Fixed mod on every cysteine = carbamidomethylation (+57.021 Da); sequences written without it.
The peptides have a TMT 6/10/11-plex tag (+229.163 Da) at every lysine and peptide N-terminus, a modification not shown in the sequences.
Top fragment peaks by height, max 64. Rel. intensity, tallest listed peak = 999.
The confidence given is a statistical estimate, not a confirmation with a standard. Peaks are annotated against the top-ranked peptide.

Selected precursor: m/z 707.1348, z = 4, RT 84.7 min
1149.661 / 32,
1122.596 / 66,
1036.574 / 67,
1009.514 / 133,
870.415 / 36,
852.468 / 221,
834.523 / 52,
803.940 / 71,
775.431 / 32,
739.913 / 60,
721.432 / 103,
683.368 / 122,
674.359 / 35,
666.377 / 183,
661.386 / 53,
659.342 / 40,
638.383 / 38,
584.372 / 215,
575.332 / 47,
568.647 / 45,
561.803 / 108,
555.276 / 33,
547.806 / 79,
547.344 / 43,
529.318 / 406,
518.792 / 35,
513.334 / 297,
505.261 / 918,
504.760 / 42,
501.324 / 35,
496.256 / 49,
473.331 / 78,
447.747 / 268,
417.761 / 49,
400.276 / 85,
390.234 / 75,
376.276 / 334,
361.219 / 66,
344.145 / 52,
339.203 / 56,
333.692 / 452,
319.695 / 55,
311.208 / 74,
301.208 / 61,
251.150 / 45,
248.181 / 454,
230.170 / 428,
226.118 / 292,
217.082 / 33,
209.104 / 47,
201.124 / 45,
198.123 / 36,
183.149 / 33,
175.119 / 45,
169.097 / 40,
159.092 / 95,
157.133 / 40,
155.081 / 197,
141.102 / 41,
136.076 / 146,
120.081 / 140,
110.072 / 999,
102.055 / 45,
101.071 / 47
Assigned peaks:
- 376.276: y1
- 513.334: y2
- 584.372: y3
- 721.432: y4
- 361.219: y4 2+
- 834.523: y5
- 417.761: y5 2+
- 1036.574: y7
- 518.792: y7 2+
- 1149.661: y8
- 575.332: y8 2+
- 683.368: y10 2+
- 739.913: y11 2+
- 775.431: y12 2+
- 803.940: y13 2+
- 852.468: y14 2+
- 568.647: y14 3+
- 301.208: b1
- 400.276: b2
- 529.318: b3
- 666.377: b4
- 333.692: b4 2+
- 390.234: b5 2+
- 447.747: b6 2+
- 1009.514: b7
- 505.261: b7 2+
- 1122.596: b8
- 561.803: b8 2+
- 674.359: b11 2+
- 496.256: b7-H2O 2+
- 501.324: a3
- 638.383: a4
- 155.081: int PG
- 201.124: int LS
- 209.104: int HA
- 217.082: int SE
- 226.118: int PGA
- 251.150: int HL
- 339.203: int LPGA
- 344.145: int LDD
- 555.276: int PGALSE
- 102.055: Imm-E
- 110.072: Imm-H
- 230.170: intact tag
Top candidate: AVEHLDDLPGALSELSDLHAHK [very high, 99%]
Precursor error: -0.9 ppm
Intensity explained: 81%
Bonds covered: 19 of 21
Observed mass: 2824.510 Da
Order not fixed by the main ion series: S13-E14, S16-D17

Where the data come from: Material from Bos taurus was analysed. BCA protein assay; 35 µg protein reduced (DTT), alkylated (IAA), acetone-precipitated, trypsin-digested; TMT sixplex labelling with pooled internal standard; DDA LC-MS/MS on Q Exactive. Recorded for this sample: material: serum. The proteins had been digested by trypsin. The mass spectrometer was Q Exactive.